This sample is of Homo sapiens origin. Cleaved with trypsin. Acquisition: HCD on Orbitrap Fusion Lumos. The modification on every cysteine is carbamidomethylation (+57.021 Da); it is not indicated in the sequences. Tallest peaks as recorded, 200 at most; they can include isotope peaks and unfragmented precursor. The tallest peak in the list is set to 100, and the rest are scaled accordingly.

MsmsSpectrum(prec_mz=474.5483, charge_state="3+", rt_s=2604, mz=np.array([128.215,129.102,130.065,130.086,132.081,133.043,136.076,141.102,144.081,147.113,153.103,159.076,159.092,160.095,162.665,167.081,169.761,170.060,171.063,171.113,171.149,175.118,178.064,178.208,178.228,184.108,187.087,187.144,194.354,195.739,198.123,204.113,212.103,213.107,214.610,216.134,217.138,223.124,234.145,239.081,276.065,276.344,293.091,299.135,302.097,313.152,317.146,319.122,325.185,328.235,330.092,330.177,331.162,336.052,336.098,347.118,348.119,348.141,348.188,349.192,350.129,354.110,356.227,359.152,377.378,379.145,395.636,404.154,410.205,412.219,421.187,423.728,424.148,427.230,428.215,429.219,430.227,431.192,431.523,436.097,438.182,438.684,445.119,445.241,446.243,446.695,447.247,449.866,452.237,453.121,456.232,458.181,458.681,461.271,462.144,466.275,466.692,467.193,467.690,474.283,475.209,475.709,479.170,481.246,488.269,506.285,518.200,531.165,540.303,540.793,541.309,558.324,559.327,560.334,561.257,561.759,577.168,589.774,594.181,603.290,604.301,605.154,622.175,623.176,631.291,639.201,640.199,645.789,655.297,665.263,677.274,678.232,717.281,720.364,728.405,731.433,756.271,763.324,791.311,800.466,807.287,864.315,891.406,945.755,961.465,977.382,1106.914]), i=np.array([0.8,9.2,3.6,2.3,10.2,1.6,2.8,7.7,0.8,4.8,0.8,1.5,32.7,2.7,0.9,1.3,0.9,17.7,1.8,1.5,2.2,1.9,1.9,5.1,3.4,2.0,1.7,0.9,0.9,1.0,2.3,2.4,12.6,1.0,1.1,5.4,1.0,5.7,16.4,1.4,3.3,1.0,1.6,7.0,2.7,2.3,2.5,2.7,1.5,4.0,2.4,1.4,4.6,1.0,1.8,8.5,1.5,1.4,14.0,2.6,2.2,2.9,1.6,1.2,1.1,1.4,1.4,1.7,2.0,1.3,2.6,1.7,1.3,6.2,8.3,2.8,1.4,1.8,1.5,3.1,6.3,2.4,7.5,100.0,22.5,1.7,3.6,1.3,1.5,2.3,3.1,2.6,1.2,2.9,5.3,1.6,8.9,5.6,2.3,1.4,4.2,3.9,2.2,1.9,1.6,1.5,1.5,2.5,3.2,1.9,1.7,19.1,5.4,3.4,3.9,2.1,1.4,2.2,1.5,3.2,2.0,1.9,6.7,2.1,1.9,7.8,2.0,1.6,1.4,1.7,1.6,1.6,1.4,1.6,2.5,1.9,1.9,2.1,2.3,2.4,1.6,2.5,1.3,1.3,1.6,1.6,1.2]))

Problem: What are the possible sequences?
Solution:
  WCDCK[GG]LPNSK (99%)

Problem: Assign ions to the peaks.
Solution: y4 (445.241), immonium W (159.092), y4 isotope (446.243), y5 (558.324), y2 (234.145), y3 (348.188), internal PN (212.103), y1-H2O (129.102), b2 (347.118), y4-NH3 (428.215), internal PNS (299.135), b4 (622.175), y4-H2O (427.230), y4++ (223.124), y2-H2O (216.134), y5 isotope (559.327), b3 (462.144), y1 (147.113), y3-NH3 (331.162), internal K[GG]L-CO (328.235), y4 2nd isotope (447.247), y5 2nd isotope (560.334), internal CD (276.065), internal CDC (436.097), y4-NH3 isotope (429.219), a2 (319.122), immonium W isotope (160.095), y3 isotope (349.192), b5 (864.315), y6 (800.466), y1-NH3 (130.086), b4 isotope (623.176), internal PN-CO (184.108), internal DCK[GG]L (631.291), internal CDCK[GG] (678.232), internal K[GG]L (356.227), immonium C(cam) (133.043), internal LPN (325.185), b2 isotope (348.119), a4 (594.181), internal DCK[GG] (518.200), y3-H2O (330.177), internal LPNS (412.219), b5-NH3++ (424.148), y4-NH3++ (214.610), y2-H2O isotope (217.138), internal PN isotope (213.107)